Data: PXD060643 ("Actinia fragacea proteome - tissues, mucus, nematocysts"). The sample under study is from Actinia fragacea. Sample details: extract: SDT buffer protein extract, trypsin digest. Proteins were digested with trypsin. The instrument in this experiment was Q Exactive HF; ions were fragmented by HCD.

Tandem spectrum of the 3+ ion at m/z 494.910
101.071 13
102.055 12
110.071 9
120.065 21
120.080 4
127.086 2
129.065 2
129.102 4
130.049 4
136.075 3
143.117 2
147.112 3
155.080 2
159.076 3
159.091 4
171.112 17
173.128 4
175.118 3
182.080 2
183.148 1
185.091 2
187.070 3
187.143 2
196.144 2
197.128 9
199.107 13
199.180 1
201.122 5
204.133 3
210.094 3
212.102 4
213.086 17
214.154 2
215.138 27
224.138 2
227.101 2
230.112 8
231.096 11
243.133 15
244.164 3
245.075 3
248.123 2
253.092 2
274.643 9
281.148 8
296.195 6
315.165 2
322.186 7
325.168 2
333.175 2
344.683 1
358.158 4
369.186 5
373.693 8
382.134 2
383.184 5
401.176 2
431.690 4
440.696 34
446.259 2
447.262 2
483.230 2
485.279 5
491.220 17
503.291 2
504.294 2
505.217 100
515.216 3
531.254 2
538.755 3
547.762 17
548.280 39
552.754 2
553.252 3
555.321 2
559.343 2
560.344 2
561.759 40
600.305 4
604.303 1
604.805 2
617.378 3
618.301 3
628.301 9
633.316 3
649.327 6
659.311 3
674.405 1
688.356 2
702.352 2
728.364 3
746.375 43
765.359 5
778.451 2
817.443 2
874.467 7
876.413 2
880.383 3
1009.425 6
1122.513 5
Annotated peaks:
101.071,imm(Q)
102.055,a1
110.071,imm(H)
120.065,y1
230.112,y2-H2O
231.096,y2-NH3
248.123,y2
358.158,internal DEL
382.134,internal HDE
383.184,b6^2+
401.176,b3
431.690,b7-H2O^2+
440.696,b7^2+
505.217,b8^2+
515.216,b4
552.754,b9-H2O^2+
553.252,b9-H2O^2+ 13C
561.759,b9^2+
600.305,a5
618.301,b10^2+
628.301,b5
765.359,b6
880.383,b7
1009.425,b8
1122.513,b9
Proposed sequence: ERDNLHDELIQT
Assignment confidence: near certain, 99%
Formula: C61H99N19O24 | Theoretical neutral mass: 1481.7110 Da | Matched intensity: 43% | Backbone bonds with an ion: 9 of 11 | Protein match: Rootletin-like isoform X1 (LOC116290534, A0A6P8HCS5) | Residues: 888-899 | Measured neutral mass: 1481.708 Da | Cleavage: one end was not made by the enzyme | Residues the ladder does not order: E1-D3